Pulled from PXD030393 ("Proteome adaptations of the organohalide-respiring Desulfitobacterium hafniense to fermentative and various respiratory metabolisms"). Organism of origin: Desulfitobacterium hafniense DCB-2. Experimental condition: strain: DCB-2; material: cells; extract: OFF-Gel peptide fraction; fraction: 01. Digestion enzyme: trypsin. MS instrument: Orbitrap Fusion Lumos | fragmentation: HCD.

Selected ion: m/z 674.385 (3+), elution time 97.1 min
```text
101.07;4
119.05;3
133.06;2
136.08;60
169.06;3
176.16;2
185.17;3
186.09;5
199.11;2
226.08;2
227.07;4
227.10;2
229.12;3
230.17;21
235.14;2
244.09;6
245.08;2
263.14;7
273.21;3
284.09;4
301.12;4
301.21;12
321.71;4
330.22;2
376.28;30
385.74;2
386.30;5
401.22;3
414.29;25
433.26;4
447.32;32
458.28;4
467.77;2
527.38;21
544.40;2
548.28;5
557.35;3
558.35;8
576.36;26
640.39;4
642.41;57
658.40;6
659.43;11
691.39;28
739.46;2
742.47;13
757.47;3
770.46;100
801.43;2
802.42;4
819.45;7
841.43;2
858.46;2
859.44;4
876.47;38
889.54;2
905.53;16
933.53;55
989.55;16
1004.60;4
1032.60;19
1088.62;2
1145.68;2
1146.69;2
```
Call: (+229.16)-AILDQYVIGQDEAK(+229.16) 0.99
Modified residues: a TMT 6/10/11-plex tag on the N-terminus and a TMT 6/10/11-plex tag on K14 | Chemical formula: C85[13C]8H151N19[15N]2O28 | Intensity explained: 89% | Backbone bonds with an ion: 13 of 13 | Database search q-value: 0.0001 | Source protein: ATP-dependent Clp protease ATP-binding subunit ClpX (clpX, B8FVI0) | Observed mass: 2020.133 Da
Explained peaks: 101.07 -> imm Q, 136.08 -> imm Y, 186.09 -> internal GQ, 227.07 -> internal DE-H2O, 229.12 -> internal LD, 230.17 -> whole tag, 235.14 -> internal YV-CO, 244.09 -> internal DQ, 245.08 -> internal DE, 263.14 -> internal YV, 273.21 -> a1, 301.12 -> internal GQD, 301.21 -> b1, 376.28 -> y1, 386.30 -> a2, 401.22 -> y5-H2O(2+), 414.29 -> b2, 447.32 -> y2, 527.38 -> b3, 558.35 -> y3-H2O, 576.36 -> y3, 642.41 -> b4, 691.39 -> y4, 742.47 -> a5, 770.46 -> b5, 801.43 -> y5-H2O, 802.42 -> y5-NH3, 819.45 -> y5, 858.46 -> y6-H2O, 859.44 -> y6-NH3, 876.47 -> y6, 905.53 -> a6, 933.53 -> b6, 989.55 -> y7, 1004.60 -> a7, 1032.60 -> b7, 1088.62 -> y8, 1145.68 -> b8, 1146.69 -> b8 13C